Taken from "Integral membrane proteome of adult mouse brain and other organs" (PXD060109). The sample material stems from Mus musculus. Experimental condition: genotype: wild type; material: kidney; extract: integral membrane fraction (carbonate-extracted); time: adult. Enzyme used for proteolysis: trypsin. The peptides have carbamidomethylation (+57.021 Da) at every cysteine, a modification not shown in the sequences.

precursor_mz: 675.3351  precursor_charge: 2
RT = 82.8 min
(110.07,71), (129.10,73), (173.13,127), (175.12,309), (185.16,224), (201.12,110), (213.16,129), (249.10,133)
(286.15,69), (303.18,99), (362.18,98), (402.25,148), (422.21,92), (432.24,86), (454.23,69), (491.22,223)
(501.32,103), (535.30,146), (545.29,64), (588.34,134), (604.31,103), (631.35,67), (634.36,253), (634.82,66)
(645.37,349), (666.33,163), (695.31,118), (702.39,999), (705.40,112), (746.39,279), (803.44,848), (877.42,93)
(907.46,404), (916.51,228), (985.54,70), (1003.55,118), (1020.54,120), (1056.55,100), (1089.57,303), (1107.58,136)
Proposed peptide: QTGM(+15.99)GISNIWAR
Certainty: 0.90
Other candidates: none found
Modifications: oxidation on M4 | Theoretical neutral mass: 1348.6558 Da | Mass error: -0.1 ppm | Intensity explained: 16% | Bond coverage: 4 of 11 | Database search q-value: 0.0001 | Protein: Organic anion transporter 3 (Slc22a8, O88909) | Location: 443-454 | Neutral mass: 1348.656 Da
Fragment annotation: 175.12 is y1+ | 432.24 is y3+ | 666.33 is parent-H2O++ | 746.39 is y6+ | 916.51 is y8+ | 1056.55 is y10-CH4SO+
Likely co-fragmented peptide: LVANHVASDISLTGGSVVQR, 3+, precursor 675.04. Ions: 213.16 is b2+ | 303.18 is y2+ | 402.25 is y3+ | 535.30 is b5+ | 588.34 is y5+ | 645.37 is y6+ | 702.39 is y7+ | 705.40 is b7+ | 803.44 is y8+ | 907.46 is b9+ | 1003.55 is y10+ | 1107.58 is b11+